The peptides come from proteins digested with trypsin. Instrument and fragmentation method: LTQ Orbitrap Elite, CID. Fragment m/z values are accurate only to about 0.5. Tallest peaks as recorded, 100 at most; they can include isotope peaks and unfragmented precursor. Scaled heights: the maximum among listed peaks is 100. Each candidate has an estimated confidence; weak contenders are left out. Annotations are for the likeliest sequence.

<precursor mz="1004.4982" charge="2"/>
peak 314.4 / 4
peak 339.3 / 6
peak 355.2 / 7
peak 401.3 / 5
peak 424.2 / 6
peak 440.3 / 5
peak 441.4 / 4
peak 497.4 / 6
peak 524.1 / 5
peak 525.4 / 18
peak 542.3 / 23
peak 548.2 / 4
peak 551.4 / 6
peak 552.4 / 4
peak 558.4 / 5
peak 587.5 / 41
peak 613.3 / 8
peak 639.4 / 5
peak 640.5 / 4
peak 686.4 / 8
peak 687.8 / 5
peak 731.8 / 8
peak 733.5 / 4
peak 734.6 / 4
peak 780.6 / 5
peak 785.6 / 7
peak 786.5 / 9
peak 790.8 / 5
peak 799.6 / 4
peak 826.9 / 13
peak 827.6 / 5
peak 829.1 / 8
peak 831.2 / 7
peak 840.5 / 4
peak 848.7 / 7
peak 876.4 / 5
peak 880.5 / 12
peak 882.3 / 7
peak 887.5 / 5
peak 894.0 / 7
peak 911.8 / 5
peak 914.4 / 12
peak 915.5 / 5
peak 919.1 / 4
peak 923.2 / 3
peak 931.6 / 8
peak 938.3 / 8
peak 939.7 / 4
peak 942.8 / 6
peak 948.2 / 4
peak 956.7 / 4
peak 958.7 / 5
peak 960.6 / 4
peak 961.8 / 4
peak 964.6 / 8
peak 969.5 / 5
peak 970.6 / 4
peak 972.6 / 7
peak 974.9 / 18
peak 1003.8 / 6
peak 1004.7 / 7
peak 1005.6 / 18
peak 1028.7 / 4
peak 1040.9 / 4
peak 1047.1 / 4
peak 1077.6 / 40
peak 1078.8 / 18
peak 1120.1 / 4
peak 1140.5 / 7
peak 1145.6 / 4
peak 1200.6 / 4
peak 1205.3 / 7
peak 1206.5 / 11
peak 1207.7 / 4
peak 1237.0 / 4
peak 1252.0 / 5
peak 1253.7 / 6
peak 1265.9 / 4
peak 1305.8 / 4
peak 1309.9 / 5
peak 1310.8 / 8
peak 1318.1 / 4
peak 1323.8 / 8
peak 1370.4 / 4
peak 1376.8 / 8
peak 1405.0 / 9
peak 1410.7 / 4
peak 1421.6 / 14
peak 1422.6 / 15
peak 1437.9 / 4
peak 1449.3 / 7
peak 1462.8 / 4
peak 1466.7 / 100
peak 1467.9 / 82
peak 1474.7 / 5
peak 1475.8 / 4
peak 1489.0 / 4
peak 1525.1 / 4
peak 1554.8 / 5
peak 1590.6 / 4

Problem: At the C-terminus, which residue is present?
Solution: Lysine, written K.

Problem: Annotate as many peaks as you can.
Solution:
587.5 y(5)+
686.4 y(6)+
1077.6 y(9)+
1206.5 y(10)+
1466.7 y(12)+
826.9 y(13)++
542.3 b(5)+
639.4 b(6)+
1421.6 b(12)+
339.3 b(4)-NH3+
525.4 b(5)-NH3+
914.4 b(8)-NH3+
915.5 b(8)-NH3+ isotope
1207.7 y(10)+ isotope
1467.9 y(12)+ isotope

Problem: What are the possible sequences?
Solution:
1) ANLGWPYEPFFVPEDVK	almost certain, 99%